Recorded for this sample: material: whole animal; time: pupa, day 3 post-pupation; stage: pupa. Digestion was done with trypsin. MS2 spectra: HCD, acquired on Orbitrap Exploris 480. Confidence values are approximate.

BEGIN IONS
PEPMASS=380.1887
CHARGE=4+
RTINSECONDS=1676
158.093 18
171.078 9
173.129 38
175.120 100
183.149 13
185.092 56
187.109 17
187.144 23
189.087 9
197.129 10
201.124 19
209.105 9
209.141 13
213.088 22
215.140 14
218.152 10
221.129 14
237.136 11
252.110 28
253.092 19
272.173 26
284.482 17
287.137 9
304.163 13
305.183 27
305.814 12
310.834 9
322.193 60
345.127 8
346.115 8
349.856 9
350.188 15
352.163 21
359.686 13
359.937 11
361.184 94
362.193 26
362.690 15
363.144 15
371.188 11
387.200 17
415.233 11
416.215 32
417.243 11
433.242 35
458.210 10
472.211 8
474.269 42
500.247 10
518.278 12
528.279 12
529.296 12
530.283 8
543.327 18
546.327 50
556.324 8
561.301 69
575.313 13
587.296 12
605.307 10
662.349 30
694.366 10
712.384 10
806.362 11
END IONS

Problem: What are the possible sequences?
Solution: HDVM[Oxidation]AHVHTLGER
ID confidence: very strong, 99%

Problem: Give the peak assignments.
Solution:
ion	m/z
y1-NH3	158.093
y1	175.120
b2	253.092
y2-NH3	287.137
y2	304.163
b3	352.163
y3	361.184
b8++	472.211
y4	474.269
y5	575.313
y6-H2O	694.366
y6	712.384
b7	806.362

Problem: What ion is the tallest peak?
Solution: Peak at m/z 175.120, assigned y1: the last residue (R), charge 1+.

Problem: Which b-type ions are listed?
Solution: b2, b3, b7 and b8.